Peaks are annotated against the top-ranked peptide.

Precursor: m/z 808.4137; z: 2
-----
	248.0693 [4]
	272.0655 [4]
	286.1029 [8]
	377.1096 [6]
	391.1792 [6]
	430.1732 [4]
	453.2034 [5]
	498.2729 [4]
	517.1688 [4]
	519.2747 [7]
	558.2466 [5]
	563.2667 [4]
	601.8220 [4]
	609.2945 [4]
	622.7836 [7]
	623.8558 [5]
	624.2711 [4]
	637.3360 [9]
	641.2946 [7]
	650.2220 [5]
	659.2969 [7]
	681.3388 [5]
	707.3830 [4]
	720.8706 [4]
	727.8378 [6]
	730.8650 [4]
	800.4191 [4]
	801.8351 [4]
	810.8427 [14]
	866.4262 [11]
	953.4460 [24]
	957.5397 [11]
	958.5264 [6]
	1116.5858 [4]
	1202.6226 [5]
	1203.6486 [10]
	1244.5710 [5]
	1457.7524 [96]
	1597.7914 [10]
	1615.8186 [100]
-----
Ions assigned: {"y9": 957.54, "y12": 1202.62, "y12^2": 601.82, "y13^2": 637.34, "y15": 1457.75, "b7": 558.25, "b8": 659.30, "y15-NH3^2": 720.87, "b8-H2O": 641.29, "p": 1615.82}
Top hit: SAPSASGTPNKETAGLK
Confidence: likely

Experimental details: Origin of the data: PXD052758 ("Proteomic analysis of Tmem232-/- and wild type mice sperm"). This sample is of Mus musculus origin. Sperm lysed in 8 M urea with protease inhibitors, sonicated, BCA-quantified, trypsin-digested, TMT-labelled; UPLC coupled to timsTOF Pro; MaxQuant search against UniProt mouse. Sample details: material: sperm from caudal epididymis; time: 8 weeks old; multiplexed genotypes: Tmem232 knockout and wild type. Protein cleavage by trypsin. The experiment used timsTOF Pro as its mass spectrometer. Fragments with a clear isotope pattern were recalculated as singly charged ions.